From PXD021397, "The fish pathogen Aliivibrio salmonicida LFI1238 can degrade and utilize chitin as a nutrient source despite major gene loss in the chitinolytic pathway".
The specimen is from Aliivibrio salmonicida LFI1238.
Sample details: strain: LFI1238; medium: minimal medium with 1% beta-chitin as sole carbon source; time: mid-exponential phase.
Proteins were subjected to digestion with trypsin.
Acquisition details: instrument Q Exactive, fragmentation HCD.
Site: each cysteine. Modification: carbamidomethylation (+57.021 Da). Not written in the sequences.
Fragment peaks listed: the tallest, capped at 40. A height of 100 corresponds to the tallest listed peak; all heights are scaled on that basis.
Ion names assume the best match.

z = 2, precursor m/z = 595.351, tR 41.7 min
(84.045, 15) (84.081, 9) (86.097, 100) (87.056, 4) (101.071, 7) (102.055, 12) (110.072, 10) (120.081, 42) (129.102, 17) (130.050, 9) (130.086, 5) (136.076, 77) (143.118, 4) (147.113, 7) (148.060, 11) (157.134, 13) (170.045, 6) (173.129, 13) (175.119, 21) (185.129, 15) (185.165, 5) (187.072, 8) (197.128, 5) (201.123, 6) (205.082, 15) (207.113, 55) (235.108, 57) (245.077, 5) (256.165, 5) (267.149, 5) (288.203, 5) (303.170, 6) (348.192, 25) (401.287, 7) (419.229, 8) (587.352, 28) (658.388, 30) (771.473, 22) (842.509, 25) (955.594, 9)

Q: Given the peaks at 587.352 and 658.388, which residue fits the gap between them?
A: They sit 71.036 apart, and that matches alanine (A) (residue mass 71.037).

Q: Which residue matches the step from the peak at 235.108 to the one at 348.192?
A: Between the peaks lies a gap of 113.084, matching leucine or isoleucine (L/I), for which the residue mass is 113.084.

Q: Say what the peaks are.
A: 175.119 = y1, 288.203 = y2, 401.287 = y3, 587.352 = y5, 658.388 = y6, 771.473 = y7, 842.509 = y8, 955.594 = y9, 235.108 = b2, 348.192 = b3, 419.229 = b4, 207.113 = a2, 157.134 = int LA-CO, 185.129 = int LA, 187.072 = int GE, 256.165 = int ALA, 84.045 = imm(E-H2O), 86.097 = imm(L/I), 102.055 = imm(E), 136.076 = imm(Y)

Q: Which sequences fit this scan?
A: AYLALAGEIIR [near certain, 99%]